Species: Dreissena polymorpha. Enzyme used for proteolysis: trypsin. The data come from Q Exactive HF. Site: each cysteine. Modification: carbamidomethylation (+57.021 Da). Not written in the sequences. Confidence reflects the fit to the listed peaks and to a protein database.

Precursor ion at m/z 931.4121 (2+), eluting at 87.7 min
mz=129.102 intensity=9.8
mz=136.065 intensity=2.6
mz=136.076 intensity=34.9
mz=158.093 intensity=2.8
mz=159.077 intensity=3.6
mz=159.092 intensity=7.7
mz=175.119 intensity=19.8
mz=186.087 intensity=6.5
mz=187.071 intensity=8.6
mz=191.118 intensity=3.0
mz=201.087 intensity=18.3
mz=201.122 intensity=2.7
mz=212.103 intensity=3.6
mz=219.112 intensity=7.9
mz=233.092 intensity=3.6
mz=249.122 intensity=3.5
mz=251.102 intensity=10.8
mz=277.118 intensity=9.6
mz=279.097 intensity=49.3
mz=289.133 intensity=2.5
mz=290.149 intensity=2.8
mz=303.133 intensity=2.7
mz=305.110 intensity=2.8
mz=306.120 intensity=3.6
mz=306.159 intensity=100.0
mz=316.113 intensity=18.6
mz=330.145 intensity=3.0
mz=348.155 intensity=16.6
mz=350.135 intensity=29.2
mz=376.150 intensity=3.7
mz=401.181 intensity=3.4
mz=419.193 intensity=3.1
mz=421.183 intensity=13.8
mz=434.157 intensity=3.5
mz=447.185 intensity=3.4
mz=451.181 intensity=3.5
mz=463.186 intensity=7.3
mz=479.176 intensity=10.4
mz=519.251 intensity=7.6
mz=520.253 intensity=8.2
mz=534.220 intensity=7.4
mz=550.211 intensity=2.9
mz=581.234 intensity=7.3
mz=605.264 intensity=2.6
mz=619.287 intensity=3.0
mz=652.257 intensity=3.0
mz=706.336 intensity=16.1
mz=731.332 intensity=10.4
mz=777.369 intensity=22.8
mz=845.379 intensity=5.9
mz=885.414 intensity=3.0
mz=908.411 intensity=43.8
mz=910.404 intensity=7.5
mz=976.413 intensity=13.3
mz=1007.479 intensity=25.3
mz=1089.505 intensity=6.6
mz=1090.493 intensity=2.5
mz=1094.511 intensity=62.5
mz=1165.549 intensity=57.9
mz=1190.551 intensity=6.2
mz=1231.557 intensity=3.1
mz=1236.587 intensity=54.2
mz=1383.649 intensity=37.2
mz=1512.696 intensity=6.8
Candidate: YDAEFAASVMAWVDMR, probability 99%
Elemental formula: C83H120N20O25S2 | Precursor error: -4.2 ppm | Share of listed intensity explained: 83% | Backbone bonds with an ion: 14 of 15 | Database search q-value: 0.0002 | Source protein: Transgelin (DPMN_050046, A0A9D4CG07) | Protein positions: 22-37 | Protein's organism: Dreissena polymorpha | Precursor neutral mass: 1860.810 Da | Order taken from the database: Y1-D2
Matched peaks:
mz=129.102 intensity=9.8 annotation=?
mz=136.065 intensity=2.6 annotation=?
mz=136.076 intensity=34.9 annotation=immonium Y
mz=158.093 intensity=2.8 annotation=y(1)-NH3
mz=159.077 intensity=3.6 annotation=internal AS
mz=159.092 intensity=7.7 annotation=immonium W
mz=175.119 intensity=19.8 annotation=y(1)
mz=186.087 intensity=6.5 annotation=?
mz=187.071 intensity=8.6 annotation=internal DA
mz=191.118 intensity=3.0 annotation=internal FA-CO
mz=201.087 intensity=18.3 annotation=internal AE
mz=201.122 intensity=2.7 annotation=?
mz=212.103 intensity=3.6 annotation=?
mz=219.112 intensity=7.9 annotation=internal FA
mz=233.092 intensity=3.6 annotation=?
mz=249.122 intensity=3.5 annotation=internal EF-CO
mz=251.102 intensity=10.8 annotation=a(2)
mz=277.118 intensity=9.6 annotation=internal EF
mz=279.097 intensity=49.3 annotation=b(2)
mz=289.133 intensity=2.5 annotation=y(2)-NH3
mz=290.149 intensity=2.8 annotation=internal FAA
mz=303.133 intensity=2.7 annotation=?
mz=305.110 intensity=2.8 annotation=?
mz=306.120 intensity=3.6 annotation=?
mz=306.159 intensity=100.0 annotation=y(2)
mz=316.113 intensity=18.6 annotation=internal DAE
mz=330.145 intensity=3.0 annotation=internal AEF-H2O
mz=348.155 intensity=16.6 annotation=internal AEF
mz=350.135 intensity=29.2 annotation=b(3)
mz=376.150 intensity=3.7 annotation=?
mz=401.181 intensity=3.4 annotation=internal WVD
mz=419.193 intensity=3.1 annotation=internal AEFA
mz=421.183 intensity=13.8 annotation=y(3)
mz=434.157 intensity=3.5 annotation=?
mz=447.185 intensity=3.4 annotation=?
mz=451.181 intensity=3.5 annotation=a(4)
mz=463.186 intensity=7.3 annotation=?
mz=479.176 intensity=10.4 annotation=b(4)
mz=519.251 intensity=7.6 annotation=?
mz=520.253 intensity=8.2 annotation=y(4)
mz=534.220 intensity=7.4 annotation=?
mz=550.211 intensity=2.9 annotation=?
mz=581.234 intensity=7.3 annotation=?
mz=605.264 intensity=2.6 annotation=?
mz=619.287 intensity=3.0 annotation=?
mz=652.257 intensity=3.0 annotation=?
mz=706.336 intensity=16.1 annotation=y(5)
mz=731.332 intensity=10.4 annotation=?
mz=777.369 intensity=22.8 annotation=y(6)
mz=845.379 intensity=5.9 annotation=?
mz=885.414 intensity=3.0 annotation=?
mz=908.411 intensity=43.8 annotation=y(7)
mz=910.404 intensity=7.5 annotation=?
mz=976.413 intensity=13.3 annotation=?
mz=1007.479 intensity=25.3 annotation=y(8)
mz=1089.505 intensity=6.6 annotation=?
mz=1090.493 intensity=2.5 annotation=?
mz=1094.511 intensity=62.5 annotation=y(9)
mz=1165.549 intensity=57.9 annotation=y(10)
mz=1190.551 intensity=6.2 annotation=?
mz=1231.557 intensity=3.1 annotation=?
mz=1236.587 intensity=54.2 annotation=y(11)
mz=1383.649 intensity=37.2 annotation=y(12)
mz=1512.696 intensity=6.8 annotation=y(13)